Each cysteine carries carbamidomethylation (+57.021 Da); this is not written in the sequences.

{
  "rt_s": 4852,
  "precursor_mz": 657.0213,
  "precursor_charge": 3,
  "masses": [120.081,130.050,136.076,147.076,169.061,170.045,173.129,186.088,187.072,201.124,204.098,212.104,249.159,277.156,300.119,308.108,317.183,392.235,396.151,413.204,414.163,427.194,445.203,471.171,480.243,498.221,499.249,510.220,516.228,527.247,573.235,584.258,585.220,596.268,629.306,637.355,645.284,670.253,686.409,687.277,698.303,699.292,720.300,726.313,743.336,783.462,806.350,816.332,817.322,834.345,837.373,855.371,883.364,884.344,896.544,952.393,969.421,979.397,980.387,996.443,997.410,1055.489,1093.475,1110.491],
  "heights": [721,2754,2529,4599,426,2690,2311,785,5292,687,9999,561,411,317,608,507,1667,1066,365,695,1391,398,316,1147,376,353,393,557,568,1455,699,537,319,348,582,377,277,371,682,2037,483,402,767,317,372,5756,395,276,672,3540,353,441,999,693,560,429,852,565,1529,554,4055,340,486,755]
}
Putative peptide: SIEDAISQQTLPPESLLK, probability 90%
Mods: none
Chemical formula: C86H145N21O31
Calculated mass: 1968.0415 Da
Error: +0.3 ppm
Intensity explained: 15%
Cleavages seen: 5 of 17
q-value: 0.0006
Identified fragments: a2 (173.129); b2 (201.124); y7^2 (392.235); b5-18 (498.221); b5 (516.228); y6 (686.409); y7 (783.462); y8 (896.544)

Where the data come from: The specimen is from Lepeophtheirus salmonis. The study characterises major vault protein paralogues in the salmon louse and their expression across tissues. A single gel band at about 100 kDa from cement of adult female lice was analysed by proteomics to identify the protein. The peptides come from proteins digested with trypsin. Measured on Orbitrap Eclipse (HCD).